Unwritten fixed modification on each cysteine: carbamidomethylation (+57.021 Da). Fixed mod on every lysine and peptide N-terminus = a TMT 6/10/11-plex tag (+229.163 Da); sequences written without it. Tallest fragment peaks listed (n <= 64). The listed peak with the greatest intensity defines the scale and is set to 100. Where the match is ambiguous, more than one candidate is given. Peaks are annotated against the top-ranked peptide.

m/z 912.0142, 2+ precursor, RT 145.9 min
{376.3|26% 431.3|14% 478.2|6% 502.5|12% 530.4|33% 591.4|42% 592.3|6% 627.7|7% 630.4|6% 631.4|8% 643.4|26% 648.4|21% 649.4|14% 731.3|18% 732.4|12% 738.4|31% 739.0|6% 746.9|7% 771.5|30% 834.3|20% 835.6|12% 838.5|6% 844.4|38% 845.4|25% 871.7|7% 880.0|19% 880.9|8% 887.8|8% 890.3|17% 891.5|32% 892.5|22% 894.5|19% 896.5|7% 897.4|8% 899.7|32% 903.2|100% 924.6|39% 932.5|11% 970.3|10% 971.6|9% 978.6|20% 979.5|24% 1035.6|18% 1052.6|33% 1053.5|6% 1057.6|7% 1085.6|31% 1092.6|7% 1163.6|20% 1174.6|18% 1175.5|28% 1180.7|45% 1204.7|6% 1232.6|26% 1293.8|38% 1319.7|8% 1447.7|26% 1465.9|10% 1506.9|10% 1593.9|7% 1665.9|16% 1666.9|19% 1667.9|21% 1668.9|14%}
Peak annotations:
376.3	y1
591.4	y3
738.4	y4
924.6	y5
1052.6	y6
1180.7	y7
1293.8	y8
1506.9	y10
431.3	b2
530.4	b3
643.4	b4
771.5	b5
899.7	b6
1085.6	b7
1232.6	b8
1319.7	b9
1447.7	b10
1035.6	y6-NH3
1163.6	y7-NH3
502.5	a3
871.7	a6
1057.6	a7
1204.7	a8
903.2	precursor-H2O++
592.3	y3 13C
1053.5	y6 13C
Likeliest peptide: SNVIQQWFSQK
Certainty: very high
Could also be: none found
Formula: C78[13C]8H133N19[15N]2O22
Theoretical neutral mass: 1822.0143 Da
Precursor error: -0.3 ppm
Intensity explained: 54%
Cleavages seen: 10 of 10
Protein match: CD109 antigen (Cd109, Q8R422)
Protein's organism: Mus musculus
Stretches of unproven order: none

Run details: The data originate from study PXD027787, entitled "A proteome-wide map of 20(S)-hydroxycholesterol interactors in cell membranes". Source organism: Mus musculus. Sample conditions: strain: NIH3T3; material: cell lysate; extract: biotinylated 20(S)-hydroxycholesterol probe pulldown; method: TMT6plex labelling, real-time search. Proteolytic enzyme: trypsin. Peptide fragmentation: CID. Fragments were measured at unit resolution, so match them within 0.5 m/z.